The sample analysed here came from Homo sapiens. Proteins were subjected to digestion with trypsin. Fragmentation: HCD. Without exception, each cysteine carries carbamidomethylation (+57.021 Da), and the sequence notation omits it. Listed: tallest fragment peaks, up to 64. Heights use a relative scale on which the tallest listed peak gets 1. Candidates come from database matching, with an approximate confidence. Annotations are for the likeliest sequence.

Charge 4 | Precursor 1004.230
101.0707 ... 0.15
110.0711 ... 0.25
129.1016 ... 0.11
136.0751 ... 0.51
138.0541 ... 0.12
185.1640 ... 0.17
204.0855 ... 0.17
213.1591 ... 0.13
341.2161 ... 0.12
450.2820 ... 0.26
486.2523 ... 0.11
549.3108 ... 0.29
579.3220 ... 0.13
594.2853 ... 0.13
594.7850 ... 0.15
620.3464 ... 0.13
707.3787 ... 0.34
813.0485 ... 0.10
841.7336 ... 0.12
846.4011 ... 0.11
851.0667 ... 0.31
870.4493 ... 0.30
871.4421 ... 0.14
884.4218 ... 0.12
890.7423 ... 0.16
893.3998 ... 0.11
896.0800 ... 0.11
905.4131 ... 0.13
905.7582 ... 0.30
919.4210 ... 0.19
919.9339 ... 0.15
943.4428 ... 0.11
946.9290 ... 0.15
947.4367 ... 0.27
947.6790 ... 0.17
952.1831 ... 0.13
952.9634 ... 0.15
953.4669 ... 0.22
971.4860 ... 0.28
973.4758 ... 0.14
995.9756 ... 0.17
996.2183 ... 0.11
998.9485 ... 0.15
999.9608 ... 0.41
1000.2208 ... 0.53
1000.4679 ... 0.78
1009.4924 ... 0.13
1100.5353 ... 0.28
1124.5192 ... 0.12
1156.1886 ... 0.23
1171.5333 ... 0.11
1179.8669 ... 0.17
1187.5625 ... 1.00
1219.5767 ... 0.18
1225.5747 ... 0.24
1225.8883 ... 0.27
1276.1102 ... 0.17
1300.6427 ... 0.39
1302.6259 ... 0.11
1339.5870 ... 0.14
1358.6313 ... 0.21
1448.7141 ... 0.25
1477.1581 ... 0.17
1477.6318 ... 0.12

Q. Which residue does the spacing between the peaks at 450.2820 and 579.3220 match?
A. Peak-to-peak difference 129.0400; matches glutamate (E), residue mass 129.0426.

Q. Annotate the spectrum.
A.
450.2820	y3
579.3220	y4
870.4493	y6
971.4860	y7
486.2523	y7²⁺
1100.5353	y8
1187.5625	y9
594.2853	y9²⁺
1300.6427	y10
846.4011	y13²⁺
998.9485	y16²⁺
213.1591	b2
341.2161	b3
549.3108	b5
620.3464	b6
707.3787	b7
884.4218	b16²⁺
952.9634	b17²⁺
1009.4924	b18²⁺
813.0485	b22³⁺
1276.1102	b23²⁺
851.0667	b23³⁺
905.4131	b24³⁺
129.1016	y1-H2O
953.4669	y7-H2O
946.9290	y15-NH3²⁺
185.1640	a2
999.9608	precursor-NH3⁴⁺
101.0707	immonium Q
110.0711	immonium H
136.0751	immonium Y
594.7850	y9²⁺ M+1
947.4367	y15-NH3²⁺ M+1

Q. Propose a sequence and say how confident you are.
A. VLQHAASNKLFEGENEHLSSMNNYLSETYQEFRK, 99%

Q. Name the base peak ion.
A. Peak at m/z 1187.5625, assigned y9: the last 9 residues (SETYQEFRK), charge 1+.

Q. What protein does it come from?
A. Ras GTPase-activating-like protein IQGAP2 (IQGAP2, Q13576), residues 1144 to 1177.

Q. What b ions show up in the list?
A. b2, b3, b5, b6, b7, b16, b17, b18, b22, b23 and b24.

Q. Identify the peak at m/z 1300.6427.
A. The signal at m/z 1300.6427 is annotated y10: the last 10 residues (LSETYQEFRK), charge 1+.